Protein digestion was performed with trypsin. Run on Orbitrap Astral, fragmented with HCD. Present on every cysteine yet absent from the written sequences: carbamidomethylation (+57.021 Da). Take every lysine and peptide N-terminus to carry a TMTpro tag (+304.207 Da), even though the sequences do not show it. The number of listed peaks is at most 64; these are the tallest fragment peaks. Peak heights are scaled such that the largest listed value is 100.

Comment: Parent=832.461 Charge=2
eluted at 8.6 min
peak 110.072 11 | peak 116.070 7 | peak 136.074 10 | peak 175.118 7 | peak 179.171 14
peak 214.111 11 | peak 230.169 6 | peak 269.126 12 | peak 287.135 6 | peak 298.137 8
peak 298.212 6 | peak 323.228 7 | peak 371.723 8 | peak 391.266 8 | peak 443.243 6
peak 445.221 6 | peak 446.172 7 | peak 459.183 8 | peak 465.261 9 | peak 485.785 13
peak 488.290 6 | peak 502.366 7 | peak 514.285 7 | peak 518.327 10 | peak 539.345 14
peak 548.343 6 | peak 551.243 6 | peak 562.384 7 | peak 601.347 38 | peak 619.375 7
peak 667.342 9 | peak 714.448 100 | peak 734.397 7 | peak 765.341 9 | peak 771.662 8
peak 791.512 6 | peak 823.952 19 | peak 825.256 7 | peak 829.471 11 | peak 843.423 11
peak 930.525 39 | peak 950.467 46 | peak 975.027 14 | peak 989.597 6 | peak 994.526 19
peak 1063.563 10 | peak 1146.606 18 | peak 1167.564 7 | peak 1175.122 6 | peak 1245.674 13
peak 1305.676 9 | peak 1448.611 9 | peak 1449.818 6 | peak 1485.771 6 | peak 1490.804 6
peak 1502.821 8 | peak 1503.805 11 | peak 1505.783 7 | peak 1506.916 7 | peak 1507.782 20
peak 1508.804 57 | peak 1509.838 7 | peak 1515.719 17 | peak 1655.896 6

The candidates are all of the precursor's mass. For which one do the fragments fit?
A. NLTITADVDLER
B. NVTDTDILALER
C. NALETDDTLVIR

Pick B, NVTDTDILALER. Matched ions (b and y): 2 for A, 12 for B and 2 for C.

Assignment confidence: 99%
Marked peaks: 175.118 (y1); 488.290 (y4); 714.448 (y6); 829.471 (y7); 930.525 (y8); 1146.606 (y10); 1245.674 (y11); 518.327 (b2); 619.375 (b3); 734.397 (b4); 950.467 (b6); 1063.563 (b7); 287.135 (y2-NH3); 391.266 (a1); 823.952 (parent-NH3^2); 298.212 (internal-ILA)